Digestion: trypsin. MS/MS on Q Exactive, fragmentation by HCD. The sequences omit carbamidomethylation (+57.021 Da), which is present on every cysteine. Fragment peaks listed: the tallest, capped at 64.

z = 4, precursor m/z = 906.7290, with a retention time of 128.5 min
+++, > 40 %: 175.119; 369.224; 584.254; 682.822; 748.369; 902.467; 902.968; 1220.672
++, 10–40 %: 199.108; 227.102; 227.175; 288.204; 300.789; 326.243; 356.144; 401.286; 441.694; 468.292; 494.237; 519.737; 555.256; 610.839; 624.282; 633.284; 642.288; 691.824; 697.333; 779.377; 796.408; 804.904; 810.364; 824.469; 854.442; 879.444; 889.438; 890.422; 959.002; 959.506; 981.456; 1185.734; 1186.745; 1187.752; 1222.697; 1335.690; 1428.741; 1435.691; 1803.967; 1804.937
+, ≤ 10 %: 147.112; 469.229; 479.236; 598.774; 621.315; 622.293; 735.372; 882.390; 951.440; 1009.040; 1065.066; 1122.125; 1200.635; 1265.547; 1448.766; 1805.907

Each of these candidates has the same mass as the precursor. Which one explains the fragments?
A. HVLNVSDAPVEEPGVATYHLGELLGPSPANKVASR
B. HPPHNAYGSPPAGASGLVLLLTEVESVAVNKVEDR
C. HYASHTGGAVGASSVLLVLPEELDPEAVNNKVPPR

(C)
Matched b and y ions stand at 1 for A, 3 for B and 23 for C.

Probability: 99%
Peak labels: 175.119 is y1+, 369.224 is y3+, 468.292 is y4+, 824.469 is y7+, 1220.672 is y11+, 610.839 is y11++, 1335.690 is y12+, 1448.766 is y13+, 902.467 is y16++, 959.002 is y17++, 1065.066 is y19++, 882.390 is b9+, 441.694 is b9++, 981.456 is b10+, 519.737 is b11++, 555.256 is b12++, 598.774 is b13++, 642.288 is b14++, 691.824 is b15++, 748.369 is b16++, 804.904 is b17++, 854.442 is b18++, 959.506 is b20++, 1265.547 is b14-H2O+, 633.284 is b14-H2O++, 682.822 is b15-H2O++, 199.108 is int(PE-CO), 227.102 is int(PE), 227.175 is int(LL), 326.243 is int(VLL), 356.144 is int(PEE), 469.229 is int(LPEE), 584.254 is int(PEELD), 902.968 is y16++ 13C